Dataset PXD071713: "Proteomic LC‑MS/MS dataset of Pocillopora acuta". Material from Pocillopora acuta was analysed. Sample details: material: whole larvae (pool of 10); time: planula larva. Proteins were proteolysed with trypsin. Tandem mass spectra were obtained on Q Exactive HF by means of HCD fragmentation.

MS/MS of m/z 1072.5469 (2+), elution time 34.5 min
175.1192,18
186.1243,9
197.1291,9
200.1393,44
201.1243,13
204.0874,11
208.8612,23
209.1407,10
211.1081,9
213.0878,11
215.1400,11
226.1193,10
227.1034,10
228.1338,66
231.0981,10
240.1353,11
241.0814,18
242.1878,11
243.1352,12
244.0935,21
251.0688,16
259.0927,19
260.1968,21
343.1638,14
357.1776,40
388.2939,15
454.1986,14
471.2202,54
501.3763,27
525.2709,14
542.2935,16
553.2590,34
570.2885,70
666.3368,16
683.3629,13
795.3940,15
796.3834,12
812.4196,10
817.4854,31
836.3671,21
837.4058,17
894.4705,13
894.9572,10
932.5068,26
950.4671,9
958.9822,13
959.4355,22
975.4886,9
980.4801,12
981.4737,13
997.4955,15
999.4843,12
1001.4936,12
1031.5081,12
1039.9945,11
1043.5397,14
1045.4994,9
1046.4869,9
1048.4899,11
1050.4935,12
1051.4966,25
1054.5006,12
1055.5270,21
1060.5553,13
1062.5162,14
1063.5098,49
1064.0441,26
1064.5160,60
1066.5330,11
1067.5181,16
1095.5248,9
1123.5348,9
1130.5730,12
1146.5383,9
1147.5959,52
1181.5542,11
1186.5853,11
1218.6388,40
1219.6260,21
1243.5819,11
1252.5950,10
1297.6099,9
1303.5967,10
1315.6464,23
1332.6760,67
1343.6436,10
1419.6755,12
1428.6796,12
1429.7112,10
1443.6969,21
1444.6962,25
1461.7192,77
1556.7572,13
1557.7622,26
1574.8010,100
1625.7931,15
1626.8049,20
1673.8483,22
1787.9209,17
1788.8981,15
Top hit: NLENVLENASQDNSDLKLK [99%]
Monoisotopic mass: 2143.0757 Da
Matched intensity: 57%
Bonds covered: 15 of 18
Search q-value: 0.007
Measured neutral mass: 2143.079 Da
Specificity: one end was not made by the enzyme
Order taken from the database: N1-L2, N13-D15
Identified fragments: 200.1393 is a2, 211.1081 is b2-NH3, 215.1400 is internal LE-CO, 228.1338 is b2, 242.1878 is y2-H2O, 243.1352 is internal LE, 244.0935 is internal EN, 260.1968 is y2, 343.1638 is internal ENV, 357.1776 is b3, 388.2939 is y3, 454.1986 is b4-NH3, 471.2202 is b4, 501.3763 is y4, 542.2935 is a5, 553.2590 is b5-NH3, 570.2885 is b5, 795.3940 is b7-NH3, 812.4196 is b7, 817.4854 is y7, 894.4705 is y16^2, 932.5068 is y8, 950.4671 is y17-NH3^2, 958.9822 is y17^2, 980.4801 is b9-NH3, 997.4955 is b9, 999.4843 is b18^2, 1043.5397 is y9-NH3, 1060.5553 is y9, 1064.0441 is precursor-NH3^2, 1130.5730 is y10-NH3, 1147.5959 is y10, 1218.6388 is y11, 1315.6464 is y12-NH3, 1332.6760 is y12, 1443.6969 is y13-H2O, 1444.6962 is y13-NH3, 1461.7192 is y13, 1557.7622 is y14-NH3, 1574.8010 is y14, 1787.9209 is y16